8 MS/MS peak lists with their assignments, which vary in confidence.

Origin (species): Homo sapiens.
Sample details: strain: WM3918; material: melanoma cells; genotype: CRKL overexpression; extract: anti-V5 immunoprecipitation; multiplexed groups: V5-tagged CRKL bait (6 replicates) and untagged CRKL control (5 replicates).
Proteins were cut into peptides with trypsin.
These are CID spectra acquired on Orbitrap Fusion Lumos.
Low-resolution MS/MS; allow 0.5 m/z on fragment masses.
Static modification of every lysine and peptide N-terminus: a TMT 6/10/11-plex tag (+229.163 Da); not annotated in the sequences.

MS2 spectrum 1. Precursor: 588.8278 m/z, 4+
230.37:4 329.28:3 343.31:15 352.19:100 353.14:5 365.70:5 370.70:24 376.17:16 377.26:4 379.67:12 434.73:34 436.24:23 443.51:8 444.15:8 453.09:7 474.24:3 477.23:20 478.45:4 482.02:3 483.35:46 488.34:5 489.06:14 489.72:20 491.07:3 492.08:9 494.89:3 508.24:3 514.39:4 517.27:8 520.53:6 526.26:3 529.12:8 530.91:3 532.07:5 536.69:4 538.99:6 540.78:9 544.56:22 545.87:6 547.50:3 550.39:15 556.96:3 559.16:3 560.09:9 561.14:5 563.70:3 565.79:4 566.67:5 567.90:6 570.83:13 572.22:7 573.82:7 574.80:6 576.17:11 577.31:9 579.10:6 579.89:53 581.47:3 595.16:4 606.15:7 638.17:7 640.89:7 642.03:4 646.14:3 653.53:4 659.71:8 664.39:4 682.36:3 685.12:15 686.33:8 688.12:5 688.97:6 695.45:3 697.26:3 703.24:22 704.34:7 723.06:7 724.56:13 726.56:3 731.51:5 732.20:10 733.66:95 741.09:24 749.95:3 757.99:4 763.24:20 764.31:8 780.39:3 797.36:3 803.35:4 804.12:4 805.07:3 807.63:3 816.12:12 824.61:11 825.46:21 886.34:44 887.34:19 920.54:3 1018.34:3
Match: ADSGPTQPPLSLSPAPETK picked at isotope +1, probability 99%
Peaks accounted for: 376.17 = y1, 477.23 = y2, 703.24 = y4, 352.19 = y4 2+, 436.24 = y6 2+, 579.89 = y9 2+, 685.12 = y11 2+, 733.66 = y12 2+, 560.09 = b4, 886.34 = b7, 540.78 = b9 2+, 741.09 = b13 2+, 570.83 = y9-H2O 2+, 724.56 = y12-H2O 2+, 816.12 = b15-H2O 2+, 377.26 = y1 isotope, 704.34 = y4 isotope, 887.34 = b7 isotope

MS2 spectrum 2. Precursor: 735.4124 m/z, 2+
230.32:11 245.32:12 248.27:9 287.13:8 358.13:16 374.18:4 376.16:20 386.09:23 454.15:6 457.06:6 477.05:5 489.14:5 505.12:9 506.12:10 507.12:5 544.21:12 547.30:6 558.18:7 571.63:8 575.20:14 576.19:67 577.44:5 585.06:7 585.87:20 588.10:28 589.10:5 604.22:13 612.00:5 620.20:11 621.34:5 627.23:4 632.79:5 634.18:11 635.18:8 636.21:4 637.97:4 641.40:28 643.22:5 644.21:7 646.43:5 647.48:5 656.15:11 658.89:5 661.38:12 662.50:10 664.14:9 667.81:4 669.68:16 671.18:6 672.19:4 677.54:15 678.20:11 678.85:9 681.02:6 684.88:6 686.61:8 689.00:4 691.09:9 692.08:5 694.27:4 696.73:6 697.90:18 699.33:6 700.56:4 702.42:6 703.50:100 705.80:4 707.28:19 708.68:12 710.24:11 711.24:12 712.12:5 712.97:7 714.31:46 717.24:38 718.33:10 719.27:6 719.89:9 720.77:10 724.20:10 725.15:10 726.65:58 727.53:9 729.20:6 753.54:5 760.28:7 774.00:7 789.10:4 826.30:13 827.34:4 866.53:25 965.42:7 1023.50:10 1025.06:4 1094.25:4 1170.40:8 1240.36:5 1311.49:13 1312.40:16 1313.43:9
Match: GSMVGVYNGK, probability 80% / anything else, probability 20%
Peaks accounted for: 376.16 = y1, 547.30 = y3, 710.24 = y4, 866.53 = y6, 965.42 = y7, 287.13 = b1, 374.18 = b2, 505.12 = b3, 604.22 = b4, 661.38 = b5, 760.28 = b6, 643.22 = b5-H2O, 576.19 = a4, 726.65 = precursor-H2O 2+

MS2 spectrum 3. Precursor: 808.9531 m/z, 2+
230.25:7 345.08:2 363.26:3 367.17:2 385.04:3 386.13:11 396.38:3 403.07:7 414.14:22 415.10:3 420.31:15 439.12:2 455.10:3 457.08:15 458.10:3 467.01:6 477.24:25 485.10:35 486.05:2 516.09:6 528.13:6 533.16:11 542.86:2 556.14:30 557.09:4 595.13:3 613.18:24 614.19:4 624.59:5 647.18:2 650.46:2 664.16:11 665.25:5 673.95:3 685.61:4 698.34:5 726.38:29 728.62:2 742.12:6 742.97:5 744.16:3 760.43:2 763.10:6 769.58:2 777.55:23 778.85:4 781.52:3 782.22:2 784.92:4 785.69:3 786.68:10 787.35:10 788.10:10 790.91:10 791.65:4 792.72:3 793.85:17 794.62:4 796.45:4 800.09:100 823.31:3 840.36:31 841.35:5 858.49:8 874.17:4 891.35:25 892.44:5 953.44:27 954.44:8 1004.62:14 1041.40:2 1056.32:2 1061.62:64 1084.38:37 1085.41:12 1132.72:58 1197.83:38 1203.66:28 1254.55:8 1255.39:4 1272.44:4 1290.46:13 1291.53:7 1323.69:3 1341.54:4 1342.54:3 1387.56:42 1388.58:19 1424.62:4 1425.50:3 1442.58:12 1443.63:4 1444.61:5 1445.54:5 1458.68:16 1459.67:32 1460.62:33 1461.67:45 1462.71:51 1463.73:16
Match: PSAAGINLMIGSTR, probability 99%
Peaks accounted for: 363.26 = y3, 420.31 = y4, 533.16 = y5, 664.16 = y6, 777.55 = y7, 891.35 = y8, 1004.62 = y9, 1061.62 = y10, 1132.72 = y11, 1203.66 = y12, 1290.46 = y13, 414.14 = b2, 485.10 = b3, 556.14 = b4, 613.18 = b5, 726.38 = b6, 840.36 = b7, 953.44 = b8, 1084.38 = b9, 1197.83 = b10, 1254.55 = b11, 1341.54 = b12, 1442.58 = b13, 345.08 = y3-H2O, 403.07 = y4-NH3, 516.09 = y5-NH3, 647.18 = y6-NH3, 595.13 = b5-H2O, 823.31 = b7-NH3, 1323.69 = b12-H2O, 1424.62 = b13-H2O, 386.13 = a2, 457.08 = a3, 528.13 = a4, 698.34 = a6, 800.09 = precursor-H2O 2+, 415.10 = b2 isotope, 486.05 = b3 isotope, 557.09 = b4 isotope, 614.19 = b5 isotope, 665.25 = y6 isotope, 841.35 = b7 isotope, 892.44 = y8 isotope, 954.44 = b8 isotope, 1085.41 = b9 isotope, 1255.39 = b11 isotope, 1291.53 = y13 isotope, 1342.54 = b12 isotope, 1443.63 = b13 isotope

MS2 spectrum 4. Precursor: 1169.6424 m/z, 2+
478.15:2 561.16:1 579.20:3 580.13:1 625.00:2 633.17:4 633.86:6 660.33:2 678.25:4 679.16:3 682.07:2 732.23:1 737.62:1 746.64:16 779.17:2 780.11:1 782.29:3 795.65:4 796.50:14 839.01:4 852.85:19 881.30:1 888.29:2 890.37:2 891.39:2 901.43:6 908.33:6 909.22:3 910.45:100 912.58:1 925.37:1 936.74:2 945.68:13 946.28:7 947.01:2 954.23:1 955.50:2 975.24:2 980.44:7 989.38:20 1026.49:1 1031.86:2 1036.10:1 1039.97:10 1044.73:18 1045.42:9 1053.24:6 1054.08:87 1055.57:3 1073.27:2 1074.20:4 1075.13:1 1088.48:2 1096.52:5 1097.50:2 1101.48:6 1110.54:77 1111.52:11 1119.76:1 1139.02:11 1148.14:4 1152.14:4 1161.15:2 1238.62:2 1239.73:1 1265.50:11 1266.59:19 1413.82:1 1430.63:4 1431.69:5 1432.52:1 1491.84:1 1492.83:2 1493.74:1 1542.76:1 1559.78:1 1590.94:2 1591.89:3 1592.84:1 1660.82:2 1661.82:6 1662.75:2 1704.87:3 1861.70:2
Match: TFTVTEKPEVIDASELT, probability 99%
Peaks accounted for: 1430.63 = y11, 579.20 = b3, 678.25 = b4, 908.33 = b6, 1265.50 = b7, 746.64 = b9 2+, 852.85 = b11 2+, 910.45 = b12 2+, 945.68 = b13 2+, 989.38 = b14 2+, 1110.54 = b16 2+, 1055.57 = y10-H2O, 1044.73 = b15-H2O 2+, 580.13 = b3 isotope, 909.22 = b6 isotope

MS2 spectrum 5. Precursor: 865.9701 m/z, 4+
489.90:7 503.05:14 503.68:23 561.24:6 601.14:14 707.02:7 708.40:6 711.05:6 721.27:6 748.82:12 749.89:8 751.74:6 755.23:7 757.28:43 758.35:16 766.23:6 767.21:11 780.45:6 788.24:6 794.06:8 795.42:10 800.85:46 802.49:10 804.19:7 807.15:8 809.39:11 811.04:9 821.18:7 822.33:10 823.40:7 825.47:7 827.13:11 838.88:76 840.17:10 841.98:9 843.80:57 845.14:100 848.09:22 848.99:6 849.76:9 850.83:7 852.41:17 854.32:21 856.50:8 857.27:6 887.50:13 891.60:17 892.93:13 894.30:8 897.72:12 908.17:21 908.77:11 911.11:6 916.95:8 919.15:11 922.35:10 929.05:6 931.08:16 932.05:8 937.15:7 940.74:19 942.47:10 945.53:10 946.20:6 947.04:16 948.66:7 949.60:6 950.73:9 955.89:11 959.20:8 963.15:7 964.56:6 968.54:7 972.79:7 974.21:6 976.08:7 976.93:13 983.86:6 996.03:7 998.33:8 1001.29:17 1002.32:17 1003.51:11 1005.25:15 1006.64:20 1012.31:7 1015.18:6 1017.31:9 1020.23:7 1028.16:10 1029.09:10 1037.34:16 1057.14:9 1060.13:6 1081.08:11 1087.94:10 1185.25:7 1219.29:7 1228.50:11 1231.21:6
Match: LFAPVPFPSGSTEDVSPSGPQQPPPLPQK picked at isotope +1, probability 99%
Peaks accounted for: 601.14 = y3, 908.17 = y6, 1005.25 = y7, 800.85 = y13 2+, 843.80 = y14 2+, 950.73 = y16 2+, 561.24 = b3, 757.28 = b5, 854.32 = b6, 1001.29 = b7, 887.50 = b15 2+, 931.08 = b16 2+, 758.35 = b5 isotope

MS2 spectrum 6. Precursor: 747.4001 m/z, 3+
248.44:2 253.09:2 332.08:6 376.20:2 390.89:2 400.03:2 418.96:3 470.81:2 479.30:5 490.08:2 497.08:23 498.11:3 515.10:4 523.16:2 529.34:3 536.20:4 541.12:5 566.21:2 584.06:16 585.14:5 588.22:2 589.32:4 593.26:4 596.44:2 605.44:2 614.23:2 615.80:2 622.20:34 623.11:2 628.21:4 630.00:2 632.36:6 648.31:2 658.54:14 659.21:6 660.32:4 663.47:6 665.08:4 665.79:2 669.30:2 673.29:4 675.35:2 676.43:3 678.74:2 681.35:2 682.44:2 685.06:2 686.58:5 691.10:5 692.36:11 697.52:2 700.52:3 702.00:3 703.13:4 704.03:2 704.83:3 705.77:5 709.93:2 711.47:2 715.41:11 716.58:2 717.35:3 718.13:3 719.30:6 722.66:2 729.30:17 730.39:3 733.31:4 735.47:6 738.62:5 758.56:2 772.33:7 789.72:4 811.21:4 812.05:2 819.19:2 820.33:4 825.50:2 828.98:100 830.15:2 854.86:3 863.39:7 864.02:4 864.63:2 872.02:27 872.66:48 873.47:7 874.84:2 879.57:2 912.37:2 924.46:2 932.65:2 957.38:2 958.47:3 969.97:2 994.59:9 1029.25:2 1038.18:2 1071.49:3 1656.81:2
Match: VGASEATLLNMLNISPFSF, probability 90%
Peaks accounted for: 253.09 = y2, 497.08 = y4, 584.06 = y5, 697.52 = y6, 673.29 = b5, 958.47 = b8, 1071.49 = b9, 658.54 = b11 2+, 715.41 = b12 2+, 1656.81 = b14, 828.98 = b14 2+, 872.66 = b15 2+, 994.59 = b17 2+, 1038.18 = b18 2+, 479.30 = y4-H2O, 498.11 = y4 isotope, 585.14 = y5 isotope

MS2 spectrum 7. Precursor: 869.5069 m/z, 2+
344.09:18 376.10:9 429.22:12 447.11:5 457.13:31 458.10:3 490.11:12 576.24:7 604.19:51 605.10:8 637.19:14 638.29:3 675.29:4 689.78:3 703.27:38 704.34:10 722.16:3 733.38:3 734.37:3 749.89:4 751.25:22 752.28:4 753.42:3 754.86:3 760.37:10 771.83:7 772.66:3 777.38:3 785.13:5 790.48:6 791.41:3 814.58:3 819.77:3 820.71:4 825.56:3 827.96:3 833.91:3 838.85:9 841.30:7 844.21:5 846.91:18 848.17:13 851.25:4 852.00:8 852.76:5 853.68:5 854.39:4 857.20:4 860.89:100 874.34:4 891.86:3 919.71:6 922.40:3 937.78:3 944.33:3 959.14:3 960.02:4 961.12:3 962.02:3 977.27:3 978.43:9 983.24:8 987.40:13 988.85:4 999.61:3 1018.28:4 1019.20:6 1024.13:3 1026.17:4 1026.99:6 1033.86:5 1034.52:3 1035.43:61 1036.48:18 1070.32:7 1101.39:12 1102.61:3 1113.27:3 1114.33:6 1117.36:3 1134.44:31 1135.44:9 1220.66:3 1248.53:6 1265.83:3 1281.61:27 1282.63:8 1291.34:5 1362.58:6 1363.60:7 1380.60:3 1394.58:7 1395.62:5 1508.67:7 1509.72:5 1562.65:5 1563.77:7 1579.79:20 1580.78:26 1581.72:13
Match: NLFVGNLNFNK, probability 99%
Peaks accounted for: 376.10 = y1, 490.11 = y2, 637.19 = y3, 751.25 = y4, 978.43 = y6, 1035.43 = y7, 1134.44 = y8, 1281.61 = y9, 1394.58 = y10, 344.09 = b1, 457.13 = b2, 604.19 = b3, 703.27 = b4, 760.37 = b5, 874.34 = b6, 987.40 = b7, 1101.39 = b8, 1248.53 = b9, 1362.58 = b10, 429.22 = a2, 576.24 = a3, 675.29 = a4, 860.89 = precursor-H2O 2+, 458.10 = b2 isotope, 605.10 = b3 isotope, 638.29 = y3 isotope, 704.34 = b4 isotope, 752.28 = y4 isotope, 1036.48 = y7 isotope, 1135.44 = y8 isotope, 1282.63 = y9 isotope, 1395.62 = y10 isotope

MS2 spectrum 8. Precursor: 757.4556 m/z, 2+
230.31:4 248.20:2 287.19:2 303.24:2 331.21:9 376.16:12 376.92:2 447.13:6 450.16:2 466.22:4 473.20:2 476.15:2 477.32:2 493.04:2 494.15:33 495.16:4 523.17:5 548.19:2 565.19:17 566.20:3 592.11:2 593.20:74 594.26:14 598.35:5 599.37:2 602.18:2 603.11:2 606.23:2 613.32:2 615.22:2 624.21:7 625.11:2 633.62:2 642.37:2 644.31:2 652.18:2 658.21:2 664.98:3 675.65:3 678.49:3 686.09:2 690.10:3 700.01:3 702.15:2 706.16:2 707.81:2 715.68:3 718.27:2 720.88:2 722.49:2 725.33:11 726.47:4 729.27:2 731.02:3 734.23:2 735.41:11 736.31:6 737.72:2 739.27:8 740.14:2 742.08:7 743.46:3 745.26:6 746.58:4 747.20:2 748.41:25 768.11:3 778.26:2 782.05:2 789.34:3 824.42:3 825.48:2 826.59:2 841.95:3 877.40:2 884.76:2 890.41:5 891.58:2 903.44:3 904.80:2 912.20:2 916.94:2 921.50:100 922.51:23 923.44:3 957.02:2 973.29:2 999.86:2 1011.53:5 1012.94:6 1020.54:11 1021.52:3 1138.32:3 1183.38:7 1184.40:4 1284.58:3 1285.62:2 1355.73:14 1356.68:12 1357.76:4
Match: TYVPVTTFK, probability 99%
Peaks accounted for: 376.16 = y1, 523.17 = y2, 624.21 = y3, 725.33 = y4, 824.42 = y5, 921.50 = y6, 1020.54 = y7, 331.21 = b1, 494.15 = b2, 593.20 = b3, 789.34 = b5, 890.41 = b6, 903.44 = y6-H2O, 476.15 = b2-H2O, 303.24 = a1, 466.22 = a2, 565.19 = a3, 748.41 = precursor-H2O 2+, 495.16 = b2 isotope, 594.26 = b3 isotope, 625.11 = y3 isotope, 726.47 = y4 isotope, 825.48 = y5 isotope, 891.58 = b6 isotope, 922.51 = y6 isotope, 1021.52 = y7 isotope